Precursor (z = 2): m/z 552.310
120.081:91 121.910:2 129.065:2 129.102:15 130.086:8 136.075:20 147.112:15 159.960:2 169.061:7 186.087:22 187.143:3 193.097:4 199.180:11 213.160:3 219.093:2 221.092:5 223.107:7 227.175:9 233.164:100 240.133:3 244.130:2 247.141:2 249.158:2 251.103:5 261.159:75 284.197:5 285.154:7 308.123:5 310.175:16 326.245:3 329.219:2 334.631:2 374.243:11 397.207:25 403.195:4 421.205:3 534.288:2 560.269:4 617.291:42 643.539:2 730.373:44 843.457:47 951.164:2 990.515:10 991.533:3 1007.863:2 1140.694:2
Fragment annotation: {"y1 +K": 147.112, "y2 +Y": 310.175, "y3 +S": 397.207, "y4 +Y": 560.269, "y5 +G": 617.291, "y6 +L": 730.373, "y7 +I": 843.457, "b2 +IF": 261.159, "b3 +I": 374.243, "y1-18": 129.102, "y1-17": 130.086, "a2": 233.164, "internal GY-28": 193.097, "internal IL-28": 199.180, "internal GY": 221.092, "internal YS-28": 223.107, "internal IL": 227.175, "internal YS": 251.103, "internal ILG": 284.197, "internal GYS": 308.123, "internal LGYS": 421.205, "imm(F)": 120.081, "imm(Y)": 136.075}
Ranking:
1. IFILGYSYK (near certain, 99%)
Modifications: none | Chemical formula: C56H82N10O13 | Theoretical neutral mass: 1102.6063 Da | Backbone bonds with an ion: 7 of 8 | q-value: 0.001 | Precursor neutral mass: 1102.605 Da | Residues whose order the peaks leave open: I1-F2

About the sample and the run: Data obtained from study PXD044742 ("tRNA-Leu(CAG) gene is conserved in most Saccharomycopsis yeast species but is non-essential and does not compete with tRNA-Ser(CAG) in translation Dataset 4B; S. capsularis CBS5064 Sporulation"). The material is from Saccharomycopsis capsularis. Enzyme: trypsin. The mass spectrometer used for acquisition was Q Exactive. Where isotope peaks gave a fragment's charge, it was converted to its singly charged m/z.